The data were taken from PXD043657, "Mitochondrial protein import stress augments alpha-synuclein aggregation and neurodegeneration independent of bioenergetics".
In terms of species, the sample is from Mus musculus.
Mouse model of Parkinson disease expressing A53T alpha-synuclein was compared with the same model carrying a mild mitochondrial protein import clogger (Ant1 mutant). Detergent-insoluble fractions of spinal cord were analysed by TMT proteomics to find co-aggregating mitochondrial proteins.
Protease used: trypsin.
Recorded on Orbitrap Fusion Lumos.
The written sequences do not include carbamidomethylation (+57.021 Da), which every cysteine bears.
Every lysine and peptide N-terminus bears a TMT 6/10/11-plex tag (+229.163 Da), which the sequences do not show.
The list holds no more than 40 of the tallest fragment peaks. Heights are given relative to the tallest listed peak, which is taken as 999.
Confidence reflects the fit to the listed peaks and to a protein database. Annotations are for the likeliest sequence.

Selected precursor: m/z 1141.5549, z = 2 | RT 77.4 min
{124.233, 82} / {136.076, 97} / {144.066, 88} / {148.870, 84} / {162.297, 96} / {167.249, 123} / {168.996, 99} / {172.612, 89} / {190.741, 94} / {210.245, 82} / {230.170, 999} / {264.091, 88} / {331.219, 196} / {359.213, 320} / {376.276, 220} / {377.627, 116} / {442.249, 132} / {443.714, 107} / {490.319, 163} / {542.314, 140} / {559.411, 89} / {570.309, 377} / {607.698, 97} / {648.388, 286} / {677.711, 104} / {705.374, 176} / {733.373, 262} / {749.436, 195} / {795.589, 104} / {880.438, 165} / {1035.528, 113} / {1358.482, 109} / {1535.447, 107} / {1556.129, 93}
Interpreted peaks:
  376.276 y1
  490.319 y2
  648.388 y4
  749.436 y5
  359.213 b1
  442.249 b2-CH4SO
  570.309 b3-CH4SO
  733.373 b4-CH4SO
  880.438 b5-CH4SO
  331.219 a1
  136.076 imm. Y
  230.170 cleaved tag
Call: EM[+15.9949]QYFM[+15.9949]QQWTGTNK - probable
PTMs: oxidation on M2 and oxidation on M6 | Formula: C95[13C]8H154N22[15N]2O30S2 | Calculated mass: 2281.0913 Da | Precursor mass error: +1.7 ppm | Intensity explained: 60% | Bonds covered: 5 of 13 | From protein: Microtubule-associated protein 1B (Map1b, P14873) | Position in protein: 433-446 | Taxon: Mus musculus